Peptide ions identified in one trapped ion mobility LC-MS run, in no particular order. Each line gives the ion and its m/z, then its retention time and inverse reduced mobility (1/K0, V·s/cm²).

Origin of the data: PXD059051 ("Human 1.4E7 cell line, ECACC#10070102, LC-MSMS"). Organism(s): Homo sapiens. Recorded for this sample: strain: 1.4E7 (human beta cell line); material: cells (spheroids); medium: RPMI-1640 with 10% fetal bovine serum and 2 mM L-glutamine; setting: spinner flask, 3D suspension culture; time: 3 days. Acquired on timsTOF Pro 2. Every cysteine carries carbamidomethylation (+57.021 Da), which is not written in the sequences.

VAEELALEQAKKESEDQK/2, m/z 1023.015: 17.4 min, 1/K0 1.219
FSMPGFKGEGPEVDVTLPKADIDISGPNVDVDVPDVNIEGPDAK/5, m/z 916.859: 37.3 min, 1/K0 1.107
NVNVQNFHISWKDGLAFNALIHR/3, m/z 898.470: 37.7 min, 1/K0 1.083
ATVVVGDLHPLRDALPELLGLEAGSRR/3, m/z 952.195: 40.7 min, 1/K0 1.183
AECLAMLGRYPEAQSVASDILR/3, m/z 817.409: 37.5 min, 1/K0 1.060
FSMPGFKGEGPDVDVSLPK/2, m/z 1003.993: 34.1 min, 1/K0 1.148
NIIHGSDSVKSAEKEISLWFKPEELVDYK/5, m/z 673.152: 38.5 min, 1/K0 0.937
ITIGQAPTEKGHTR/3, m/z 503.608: 9.3 min, 1/K0 0.787
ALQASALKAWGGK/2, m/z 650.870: 22.6 min, 1/K0 0.980
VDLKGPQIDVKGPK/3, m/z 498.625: 17.9 min, 1/K0 0.822
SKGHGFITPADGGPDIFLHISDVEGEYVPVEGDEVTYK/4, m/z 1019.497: 37.9 min, 1/K0 1.008
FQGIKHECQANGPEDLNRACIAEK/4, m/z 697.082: 15.1 min, 1/K0 0.950
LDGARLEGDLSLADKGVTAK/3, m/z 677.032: 27.0 min, 1/K0 0.961
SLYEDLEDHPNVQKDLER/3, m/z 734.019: 26.3 min, 1/K0 0.911
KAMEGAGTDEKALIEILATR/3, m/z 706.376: 35.7 min, 1/K0 0.889
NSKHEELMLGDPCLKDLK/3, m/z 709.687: 23.5 min, 1/K0 0.979
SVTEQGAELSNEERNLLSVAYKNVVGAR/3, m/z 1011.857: 40.0 min, 1/K0 1.190
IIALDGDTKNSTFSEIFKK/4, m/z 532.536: 32.4 min, 1/K0 0.813
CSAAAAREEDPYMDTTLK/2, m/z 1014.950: 18.8 min, 1/K0 1.180
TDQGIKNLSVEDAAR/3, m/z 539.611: 17.1 min, 1/K0 0.809
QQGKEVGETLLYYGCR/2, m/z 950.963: 25.6 min, 1/K0 1.129
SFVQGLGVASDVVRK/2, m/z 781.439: 28.8 min, 1/K0 1.099
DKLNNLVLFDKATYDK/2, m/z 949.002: 30.2 min, 1/K0 1.107
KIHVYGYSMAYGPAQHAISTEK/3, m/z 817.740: 21.6 min, 1/K0 0.984
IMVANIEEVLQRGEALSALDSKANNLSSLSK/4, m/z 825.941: 41.9 min, 1/K0 1.060
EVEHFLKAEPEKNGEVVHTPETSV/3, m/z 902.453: 19.7 min, 1/K0 0.980
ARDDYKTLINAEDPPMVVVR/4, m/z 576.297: 30.7 min, 1/K0 0.826
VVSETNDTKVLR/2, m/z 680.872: 10.2 min, 1/K0 0.968
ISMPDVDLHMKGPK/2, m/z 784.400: 25.9 min, 1/K0 1.054
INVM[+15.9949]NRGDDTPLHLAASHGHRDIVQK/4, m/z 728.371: 18.3 min, 1/K0 0.910
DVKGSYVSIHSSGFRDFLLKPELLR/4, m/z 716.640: 34.7 min, 1/K0 0.957